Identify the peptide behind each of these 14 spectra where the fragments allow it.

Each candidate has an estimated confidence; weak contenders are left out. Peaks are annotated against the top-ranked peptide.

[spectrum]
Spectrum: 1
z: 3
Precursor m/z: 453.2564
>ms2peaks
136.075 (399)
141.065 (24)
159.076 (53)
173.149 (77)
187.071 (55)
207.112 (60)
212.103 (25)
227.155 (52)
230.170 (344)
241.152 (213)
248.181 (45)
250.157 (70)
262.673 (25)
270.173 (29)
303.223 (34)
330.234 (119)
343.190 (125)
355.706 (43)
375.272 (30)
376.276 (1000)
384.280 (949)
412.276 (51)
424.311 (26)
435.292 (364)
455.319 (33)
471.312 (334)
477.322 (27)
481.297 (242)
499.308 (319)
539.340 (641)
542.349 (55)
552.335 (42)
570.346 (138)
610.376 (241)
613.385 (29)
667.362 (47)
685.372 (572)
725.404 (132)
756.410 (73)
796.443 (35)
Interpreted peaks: none made
Ranked matches: no reliable match

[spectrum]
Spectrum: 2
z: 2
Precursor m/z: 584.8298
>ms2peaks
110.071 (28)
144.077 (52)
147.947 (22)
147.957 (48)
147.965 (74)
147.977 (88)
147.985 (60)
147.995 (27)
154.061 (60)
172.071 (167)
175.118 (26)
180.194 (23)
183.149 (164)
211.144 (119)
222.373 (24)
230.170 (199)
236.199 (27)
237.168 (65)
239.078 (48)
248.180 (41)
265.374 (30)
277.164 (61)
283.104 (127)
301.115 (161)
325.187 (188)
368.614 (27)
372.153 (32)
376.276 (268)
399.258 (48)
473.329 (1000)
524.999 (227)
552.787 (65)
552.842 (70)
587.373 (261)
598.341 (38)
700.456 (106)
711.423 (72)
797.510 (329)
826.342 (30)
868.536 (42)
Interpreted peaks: none made
Ranked matches: none found

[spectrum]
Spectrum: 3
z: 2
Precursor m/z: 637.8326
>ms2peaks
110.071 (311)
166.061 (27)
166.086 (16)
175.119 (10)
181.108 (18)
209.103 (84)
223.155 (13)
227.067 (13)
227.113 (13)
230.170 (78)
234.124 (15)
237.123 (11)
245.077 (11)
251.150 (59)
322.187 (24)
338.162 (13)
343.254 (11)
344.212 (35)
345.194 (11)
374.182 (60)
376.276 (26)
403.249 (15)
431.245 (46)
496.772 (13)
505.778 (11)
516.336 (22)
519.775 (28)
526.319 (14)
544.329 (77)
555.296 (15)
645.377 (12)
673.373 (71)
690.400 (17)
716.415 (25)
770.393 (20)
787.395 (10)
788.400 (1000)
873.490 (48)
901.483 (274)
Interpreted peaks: none made
Ranked matches: none found

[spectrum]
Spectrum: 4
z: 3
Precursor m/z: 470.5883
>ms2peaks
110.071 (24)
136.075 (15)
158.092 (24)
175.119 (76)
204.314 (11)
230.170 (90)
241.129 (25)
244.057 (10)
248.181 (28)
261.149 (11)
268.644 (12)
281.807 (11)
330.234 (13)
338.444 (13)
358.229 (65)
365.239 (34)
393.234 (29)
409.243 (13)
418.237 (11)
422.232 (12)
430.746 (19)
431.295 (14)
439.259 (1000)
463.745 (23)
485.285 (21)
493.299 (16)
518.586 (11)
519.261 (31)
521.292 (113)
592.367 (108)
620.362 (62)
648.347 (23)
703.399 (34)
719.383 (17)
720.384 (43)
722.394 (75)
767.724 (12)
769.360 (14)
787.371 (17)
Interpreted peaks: none made
Ranked matches: unassigned

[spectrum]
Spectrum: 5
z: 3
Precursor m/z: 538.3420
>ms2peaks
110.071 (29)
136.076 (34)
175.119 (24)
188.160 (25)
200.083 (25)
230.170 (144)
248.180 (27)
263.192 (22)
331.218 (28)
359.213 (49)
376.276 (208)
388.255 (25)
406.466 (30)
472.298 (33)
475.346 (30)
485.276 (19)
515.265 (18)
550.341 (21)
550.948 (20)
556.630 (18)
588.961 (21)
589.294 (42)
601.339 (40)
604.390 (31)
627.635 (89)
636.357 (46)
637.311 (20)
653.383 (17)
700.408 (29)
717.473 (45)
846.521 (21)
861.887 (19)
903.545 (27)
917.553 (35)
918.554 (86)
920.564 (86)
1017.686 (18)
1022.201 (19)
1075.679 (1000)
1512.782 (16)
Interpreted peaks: none made
Ranked matches: unassigned

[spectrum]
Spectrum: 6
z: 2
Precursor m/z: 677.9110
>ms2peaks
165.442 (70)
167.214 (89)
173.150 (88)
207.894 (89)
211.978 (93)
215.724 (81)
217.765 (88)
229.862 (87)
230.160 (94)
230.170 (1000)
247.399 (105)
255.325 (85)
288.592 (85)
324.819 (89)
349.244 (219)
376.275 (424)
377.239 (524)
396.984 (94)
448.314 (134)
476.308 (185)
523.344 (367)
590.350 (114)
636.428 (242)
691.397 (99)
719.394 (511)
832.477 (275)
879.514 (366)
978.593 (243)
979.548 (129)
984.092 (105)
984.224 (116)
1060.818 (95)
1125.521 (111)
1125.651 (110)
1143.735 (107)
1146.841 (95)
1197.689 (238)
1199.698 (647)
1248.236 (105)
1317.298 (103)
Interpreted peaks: [(376.28, "y1"), (523.34, "y2"), (636.43, "y3"), (879.51, "y5"), (377.24, "b1"), (476.31, "b2"), (590.35, "b3"), (719.39, "b4"), (832.48, "b5"), (979.55, "b6"), (349.24, "a1"), (448.31, "a2"), (691.40, "a4"), (230.17, "tag ion")]
Ranked matches:
- (tmt)-FVNEIFK(tmt), very likely
Formula: C60[13C]8H105N11[15N]2O15
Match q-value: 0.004
Protein: E3 ubiquitin-protein ligase UHRF (UHRF2, A0A8C0S7W7)

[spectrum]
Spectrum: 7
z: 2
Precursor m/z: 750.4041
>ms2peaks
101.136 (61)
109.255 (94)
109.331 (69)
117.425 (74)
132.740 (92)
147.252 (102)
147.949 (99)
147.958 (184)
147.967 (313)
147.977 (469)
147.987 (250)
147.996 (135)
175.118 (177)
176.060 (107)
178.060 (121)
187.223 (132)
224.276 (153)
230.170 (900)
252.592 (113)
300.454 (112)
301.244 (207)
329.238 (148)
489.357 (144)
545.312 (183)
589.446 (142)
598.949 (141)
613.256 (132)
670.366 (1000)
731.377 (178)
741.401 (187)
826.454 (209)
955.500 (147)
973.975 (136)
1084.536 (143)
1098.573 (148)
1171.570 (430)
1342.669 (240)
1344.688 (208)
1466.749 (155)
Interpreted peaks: [(175.12, "y1"), (826.45, "y9"), (955.50, "y10"), (1084.54, "y11"), (1171.57, "y12"), (329.24, "b1"), (545.31, "b3"), (731.38, "b5"), (1098.57, "b9"), (301.24, "a1"), (741.40, "precursor-H2O++"), (230.17, "tag ion")]
Ranked matches:
- (tmt)-VSEEGPAAQAGVR, near certain
Formula: C60[13C]4H107N18[15N]O22
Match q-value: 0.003

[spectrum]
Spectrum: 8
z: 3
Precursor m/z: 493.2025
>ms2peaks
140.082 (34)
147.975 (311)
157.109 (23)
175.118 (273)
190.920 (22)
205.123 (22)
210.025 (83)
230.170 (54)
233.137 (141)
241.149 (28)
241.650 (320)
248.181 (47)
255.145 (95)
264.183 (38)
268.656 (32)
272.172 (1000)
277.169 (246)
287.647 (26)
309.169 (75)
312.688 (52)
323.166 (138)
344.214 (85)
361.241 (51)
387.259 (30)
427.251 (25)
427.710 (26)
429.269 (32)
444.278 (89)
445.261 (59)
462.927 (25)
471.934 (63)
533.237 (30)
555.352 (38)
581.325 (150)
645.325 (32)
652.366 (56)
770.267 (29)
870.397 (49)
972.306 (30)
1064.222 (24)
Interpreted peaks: none made
Ranked matches: no confident match

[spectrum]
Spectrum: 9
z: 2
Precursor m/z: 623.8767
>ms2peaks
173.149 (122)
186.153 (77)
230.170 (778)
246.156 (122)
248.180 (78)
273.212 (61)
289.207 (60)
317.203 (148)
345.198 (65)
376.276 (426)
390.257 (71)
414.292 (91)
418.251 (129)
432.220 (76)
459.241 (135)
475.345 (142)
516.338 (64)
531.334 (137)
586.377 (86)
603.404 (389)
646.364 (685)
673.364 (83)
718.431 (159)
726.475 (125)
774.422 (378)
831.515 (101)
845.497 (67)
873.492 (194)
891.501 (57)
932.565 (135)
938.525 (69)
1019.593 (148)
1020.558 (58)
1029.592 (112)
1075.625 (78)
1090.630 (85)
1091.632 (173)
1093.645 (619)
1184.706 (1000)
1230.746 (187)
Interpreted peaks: none made
Ranked matches: no reliable match

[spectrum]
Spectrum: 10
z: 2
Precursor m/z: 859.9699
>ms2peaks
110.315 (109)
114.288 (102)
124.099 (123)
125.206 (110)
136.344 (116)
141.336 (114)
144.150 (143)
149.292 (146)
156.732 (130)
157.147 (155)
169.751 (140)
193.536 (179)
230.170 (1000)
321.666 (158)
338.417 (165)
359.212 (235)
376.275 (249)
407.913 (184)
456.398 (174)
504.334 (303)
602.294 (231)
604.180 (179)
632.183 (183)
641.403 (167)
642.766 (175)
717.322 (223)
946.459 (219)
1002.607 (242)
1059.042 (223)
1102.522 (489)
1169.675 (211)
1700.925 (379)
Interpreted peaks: [(376.28, "y1"), (504.33, "y2"), (1002.61, "y7"), (359.21, "b1"), (602.29, "b3"), (717.32, "b4"), (1102.52, "b8"), (230.17, "tag ion")]
Ranked matches:
- (tmt)-EQDDGSLQIQK(tmt), very likely
Formula: C67[13C]8H125N17[15N]2O26
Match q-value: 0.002

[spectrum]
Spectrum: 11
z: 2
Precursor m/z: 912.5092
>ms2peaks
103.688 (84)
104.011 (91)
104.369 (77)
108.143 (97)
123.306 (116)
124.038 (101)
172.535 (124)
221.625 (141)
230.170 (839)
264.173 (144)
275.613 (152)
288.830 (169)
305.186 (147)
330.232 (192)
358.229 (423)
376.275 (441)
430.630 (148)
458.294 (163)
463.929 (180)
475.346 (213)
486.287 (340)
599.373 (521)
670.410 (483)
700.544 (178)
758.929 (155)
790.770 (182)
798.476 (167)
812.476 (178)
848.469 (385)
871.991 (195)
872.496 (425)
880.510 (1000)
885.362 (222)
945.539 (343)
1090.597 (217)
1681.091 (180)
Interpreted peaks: [(376.28, "y1"), (475.35, "y2"), (358.23, "b1"), (486.29, "b2"), (599.37, "b3"), (670.41, "b4"), (945.54, "b6"), (330.23, "a1"), (458.29, "a2"), (880.51, "precursor-CH4SO++"), (230.17, "tag ion")]
Ranked matches:
- (tmt)-QQLAFQM(ox)EQVK(tmt), very likely
Formula: C75[13C]8H136N18[15N]2O23S
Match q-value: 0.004

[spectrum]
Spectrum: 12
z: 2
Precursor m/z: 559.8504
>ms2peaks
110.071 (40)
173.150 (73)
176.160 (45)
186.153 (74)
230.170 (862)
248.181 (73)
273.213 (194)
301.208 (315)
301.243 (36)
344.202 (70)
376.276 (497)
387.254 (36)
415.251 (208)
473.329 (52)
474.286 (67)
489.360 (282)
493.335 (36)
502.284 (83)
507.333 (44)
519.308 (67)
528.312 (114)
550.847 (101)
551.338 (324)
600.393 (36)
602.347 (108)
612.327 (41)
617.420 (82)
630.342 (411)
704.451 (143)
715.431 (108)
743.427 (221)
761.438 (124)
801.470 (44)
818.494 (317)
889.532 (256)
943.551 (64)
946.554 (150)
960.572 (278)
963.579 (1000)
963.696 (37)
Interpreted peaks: none made
Ranked matches: no peptide assigned

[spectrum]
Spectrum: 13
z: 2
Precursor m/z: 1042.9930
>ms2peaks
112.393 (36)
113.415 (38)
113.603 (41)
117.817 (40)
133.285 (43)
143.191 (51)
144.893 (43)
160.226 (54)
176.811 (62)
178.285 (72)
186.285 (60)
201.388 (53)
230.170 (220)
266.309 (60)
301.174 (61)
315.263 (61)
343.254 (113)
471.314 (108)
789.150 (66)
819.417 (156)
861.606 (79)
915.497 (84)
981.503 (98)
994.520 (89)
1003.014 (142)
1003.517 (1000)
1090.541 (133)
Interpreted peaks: none made
Ranked matches: no peptide assigned

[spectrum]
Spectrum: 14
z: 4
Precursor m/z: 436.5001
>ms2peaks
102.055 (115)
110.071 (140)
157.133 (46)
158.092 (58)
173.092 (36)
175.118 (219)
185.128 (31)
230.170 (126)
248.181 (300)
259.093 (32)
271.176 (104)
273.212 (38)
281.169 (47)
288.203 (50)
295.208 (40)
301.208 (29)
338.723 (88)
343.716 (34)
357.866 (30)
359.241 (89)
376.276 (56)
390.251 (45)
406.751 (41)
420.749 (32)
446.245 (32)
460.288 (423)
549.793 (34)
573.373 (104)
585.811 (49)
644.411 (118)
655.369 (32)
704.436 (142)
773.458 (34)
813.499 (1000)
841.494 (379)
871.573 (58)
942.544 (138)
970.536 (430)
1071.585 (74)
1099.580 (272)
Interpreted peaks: none made
Ranked matches: no reliable match

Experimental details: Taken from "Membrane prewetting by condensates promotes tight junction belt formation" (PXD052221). Source species: Canis lupus familiaris. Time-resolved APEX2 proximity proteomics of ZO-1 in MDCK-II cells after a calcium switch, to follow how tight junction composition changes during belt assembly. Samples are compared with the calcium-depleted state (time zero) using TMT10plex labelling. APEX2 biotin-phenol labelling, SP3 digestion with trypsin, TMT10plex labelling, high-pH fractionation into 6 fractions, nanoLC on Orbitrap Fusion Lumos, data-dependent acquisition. Protein cleavage by trypsin. Recorded on Orbitrap Fusion Lumos.